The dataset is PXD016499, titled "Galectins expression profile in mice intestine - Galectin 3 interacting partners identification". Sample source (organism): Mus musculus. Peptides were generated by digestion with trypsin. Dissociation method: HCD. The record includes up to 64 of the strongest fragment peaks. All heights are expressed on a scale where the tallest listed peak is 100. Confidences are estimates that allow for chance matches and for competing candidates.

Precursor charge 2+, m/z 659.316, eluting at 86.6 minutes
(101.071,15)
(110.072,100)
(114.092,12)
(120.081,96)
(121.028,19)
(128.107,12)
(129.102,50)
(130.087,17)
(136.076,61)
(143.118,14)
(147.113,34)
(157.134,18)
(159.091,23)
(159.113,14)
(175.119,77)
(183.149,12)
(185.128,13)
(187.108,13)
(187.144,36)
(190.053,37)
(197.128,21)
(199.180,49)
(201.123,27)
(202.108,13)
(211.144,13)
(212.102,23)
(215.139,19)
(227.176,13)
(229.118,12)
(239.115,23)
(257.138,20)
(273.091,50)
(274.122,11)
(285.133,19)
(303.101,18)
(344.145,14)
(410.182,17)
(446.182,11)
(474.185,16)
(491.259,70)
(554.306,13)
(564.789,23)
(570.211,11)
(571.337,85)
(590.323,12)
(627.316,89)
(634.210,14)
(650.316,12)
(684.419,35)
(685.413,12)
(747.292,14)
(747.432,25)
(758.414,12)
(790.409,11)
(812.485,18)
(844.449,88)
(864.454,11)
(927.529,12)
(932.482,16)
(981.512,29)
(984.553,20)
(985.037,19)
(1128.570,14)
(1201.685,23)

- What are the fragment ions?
  y1 +R: 175.119
y4 +PLW: 571.337
y5 +I: 684.419
y6 +C[Carbamidomethyl]: 844.449
y7 +H: 981.512
y7^2+: 491.259
y8 +F: 1128.570
y8^2+: 564.789
b1 +[Acetyl]-M[Oxidation]: 190.053
b3 +FH: 474.185
b4 +C[Carbamidomethyl]: 634.210
b5 +I: 747.292
y4-17: 554.306
b3-64: 410.182
b4-64: 570.211
a3: 446.182
precursor-64^2+: 627.316
precursor-18^2+: 650.316
int. IP-28: 183.149
int. IP: 211.144
int. FH-28: 257.138
int. C[Carbamidomethyl]I: 274.122
int. FH: 285.133
imm. H: 110.072
imm. F: 120.081
imm. W: 159.091

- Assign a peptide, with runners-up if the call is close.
  [Acetyl]-M[Oxidation]FHC[Carbamidomethyl]IPLWR - almost certain

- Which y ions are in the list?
  y1, y4, y5, y6, y7 and y8.